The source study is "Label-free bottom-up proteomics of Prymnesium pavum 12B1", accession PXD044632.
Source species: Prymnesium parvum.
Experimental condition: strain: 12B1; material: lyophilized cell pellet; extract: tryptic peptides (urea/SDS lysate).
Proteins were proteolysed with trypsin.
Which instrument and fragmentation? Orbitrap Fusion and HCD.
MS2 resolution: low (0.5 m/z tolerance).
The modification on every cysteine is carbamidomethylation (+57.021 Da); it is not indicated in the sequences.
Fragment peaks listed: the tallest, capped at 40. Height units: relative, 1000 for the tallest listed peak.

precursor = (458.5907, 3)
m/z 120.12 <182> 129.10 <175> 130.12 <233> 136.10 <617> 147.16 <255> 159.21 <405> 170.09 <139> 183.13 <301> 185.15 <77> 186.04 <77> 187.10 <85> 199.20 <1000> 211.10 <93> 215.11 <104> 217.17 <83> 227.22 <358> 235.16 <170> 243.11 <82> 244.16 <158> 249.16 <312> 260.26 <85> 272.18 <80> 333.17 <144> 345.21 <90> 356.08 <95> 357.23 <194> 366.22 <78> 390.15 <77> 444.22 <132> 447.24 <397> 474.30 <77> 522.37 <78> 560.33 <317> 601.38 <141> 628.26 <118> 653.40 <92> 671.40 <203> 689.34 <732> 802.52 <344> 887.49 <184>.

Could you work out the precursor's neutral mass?
1372.750 Da, calculated as (m/z − 1.00728) × 3.

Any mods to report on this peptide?
No reportable modification.

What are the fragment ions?
y1 +K = 147.16 | y2 +L = 260.26 | y4 +YV = 522.37 | y5 +M = 653.40 | y7 +PH = 887.49 | y7++ = 444.22 | b4++ = 244.16 | y1-H2O = 129.10 | y1-NH3 = 130.12 | y2-NH3 = 243.11 | b3-H2O = 356.08 | a2 = 249.16 | Y immonium = 136.10

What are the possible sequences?
IYPLPHMYVLK
Confidence: 98%

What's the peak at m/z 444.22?
Ion y7++ is the peak at m/z 444.22: the last 7 residues (PHMYVLK), charge 2+.